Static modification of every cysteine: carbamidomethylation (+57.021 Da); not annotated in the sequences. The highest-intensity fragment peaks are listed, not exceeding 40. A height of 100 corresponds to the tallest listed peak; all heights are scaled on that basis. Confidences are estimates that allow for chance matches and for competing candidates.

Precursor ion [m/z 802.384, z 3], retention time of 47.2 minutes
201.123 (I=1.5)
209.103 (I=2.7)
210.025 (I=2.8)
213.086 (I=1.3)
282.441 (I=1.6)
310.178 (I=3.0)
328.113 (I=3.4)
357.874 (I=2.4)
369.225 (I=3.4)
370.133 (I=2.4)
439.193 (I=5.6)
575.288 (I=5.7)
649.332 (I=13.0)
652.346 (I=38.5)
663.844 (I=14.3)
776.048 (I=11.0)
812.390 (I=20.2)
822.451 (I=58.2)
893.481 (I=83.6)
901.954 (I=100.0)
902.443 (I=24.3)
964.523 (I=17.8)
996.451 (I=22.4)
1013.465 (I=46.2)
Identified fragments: 310.178 (y2) | 652.346 (y5) | 822.451 (y7) | 893.481 (y8) | 964.523 (y9) | 209.103 (b2) | 439.193 (b4) | 649.332 (b6) | 812.390 (b7) | 1013.465 (b9) | 996.451 (b9-NH3) | 213.086 (PD internal) | 328.113 (PDD internal)
Peptide: AHTEPIYSNPDDTAAAVGWVYK 90%
PTMs: none; Monoisotopic mass: 2404.1335 Da; Cleavages seen: 10 of 21; Protein match: Beta-xylanase (xysA, A0AAI8ZIK6); Protein positions: 326-347; Organism: Clavibacter nebraskensis; Measured neutral mass: 2404.130 Da; Residues whose order the peaks leave open: A1-H2, T3-E4, P5-I6, S8-N9, P10-T13, A16-V17, G18-V20, Y21-K22

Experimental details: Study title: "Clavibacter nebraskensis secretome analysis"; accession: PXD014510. This one is from Clavibacter nebraskensis NCPPB 2581. Recorded for this sample: material: bacterial secretome; strain: DOAB232 (weakly aggressive); medium: tomato xylem sap (non-host). Digest: trypsin. Spectra were acquired on Q Exactive.